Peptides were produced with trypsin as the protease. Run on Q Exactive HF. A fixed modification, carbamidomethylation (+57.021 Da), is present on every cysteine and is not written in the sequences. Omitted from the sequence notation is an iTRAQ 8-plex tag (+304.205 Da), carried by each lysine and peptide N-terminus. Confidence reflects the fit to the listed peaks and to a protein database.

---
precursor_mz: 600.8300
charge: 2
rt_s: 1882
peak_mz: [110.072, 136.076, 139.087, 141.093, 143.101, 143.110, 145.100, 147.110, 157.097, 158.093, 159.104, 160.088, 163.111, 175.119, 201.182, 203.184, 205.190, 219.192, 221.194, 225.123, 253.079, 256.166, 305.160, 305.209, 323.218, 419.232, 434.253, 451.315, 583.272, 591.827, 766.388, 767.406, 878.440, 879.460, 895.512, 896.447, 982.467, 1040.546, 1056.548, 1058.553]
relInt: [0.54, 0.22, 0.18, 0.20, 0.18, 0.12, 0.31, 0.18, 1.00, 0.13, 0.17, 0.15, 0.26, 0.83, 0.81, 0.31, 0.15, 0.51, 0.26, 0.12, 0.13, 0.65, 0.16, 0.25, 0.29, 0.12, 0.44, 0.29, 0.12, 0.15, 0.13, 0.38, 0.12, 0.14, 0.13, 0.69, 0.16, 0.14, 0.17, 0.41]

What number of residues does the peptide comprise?
A total of 8 residues.

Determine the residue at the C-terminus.
R = arginine.

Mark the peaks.
m/z 175.119: y1 +R
m/z 767.406: y7
m/z 434.253: b1 +E
m/z 766.388: b5
m/z 158.093: y1-17
m/z 305.160: y2-17
m/z 591.827: p-18^2

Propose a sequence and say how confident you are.
ESGTSLFR
Conf.: 0.99